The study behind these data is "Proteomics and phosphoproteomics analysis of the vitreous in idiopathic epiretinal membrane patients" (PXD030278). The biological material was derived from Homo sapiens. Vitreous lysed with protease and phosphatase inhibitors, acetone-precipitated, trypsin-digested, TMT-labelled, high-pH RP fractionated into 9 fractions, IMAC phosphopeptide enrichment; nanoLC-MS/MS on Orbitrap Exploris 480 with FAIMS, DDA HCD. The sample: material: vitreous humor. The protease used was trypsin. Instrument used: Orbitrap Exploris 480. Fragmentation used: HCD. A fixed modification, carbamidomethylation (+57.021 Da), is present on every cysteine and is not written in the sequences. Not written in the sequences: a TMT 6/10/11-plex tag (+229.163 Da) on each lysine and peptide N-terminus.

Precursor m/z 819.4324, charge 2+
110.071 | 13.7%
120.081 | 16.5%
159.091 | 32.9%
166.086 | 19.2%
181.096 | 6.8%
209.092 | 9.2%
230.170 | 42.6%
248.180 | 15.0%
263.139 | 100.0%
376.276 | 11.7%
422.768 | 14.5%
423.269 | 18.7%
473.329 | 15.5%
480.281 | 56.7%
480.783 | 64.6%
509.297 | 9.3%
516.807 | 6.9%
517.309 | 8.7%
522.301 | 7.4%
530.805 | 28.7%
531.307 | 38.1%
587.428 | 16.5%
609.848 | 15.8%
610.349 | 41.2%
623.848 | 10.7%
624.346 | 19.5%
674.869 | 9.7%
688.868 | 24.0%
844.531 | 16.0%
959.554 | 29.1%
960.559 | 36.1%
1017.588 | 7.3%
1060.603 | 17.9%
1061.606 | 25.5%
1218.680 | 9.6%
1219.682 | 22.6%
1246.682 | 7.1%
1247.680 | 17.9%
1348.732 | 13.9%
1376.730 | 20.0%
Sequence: KAADDTWEPF - almost certain
Formula: C70[13C]8H114N14[15N]2O22
Error: -0.0 ppm
Cleavages seen: 7 of 9
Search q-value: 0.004
Source protein: Transthyretin (TTR, P02766)
Species: Homo sapiens
Precursor neutral mass: 1636.850 Da
Assignments: 166.086 [y1]; 263.139 [y2]; 587.428 [b1]; 844.531 [b4]; 959.554 [b5]; 480.281 [b5^2]; 1060.603 [b6]; 530.805 [b6^2]; 1246.682 [b7]; 623.848 [b7^2]; 1218.680 [a7]; 120.081 [Imm-F]; 159.091 [Imm-W]; 230.170 [cleaved tag]; 480.783 [b5^2 iso1]; 531.307 [b6^2 iso1]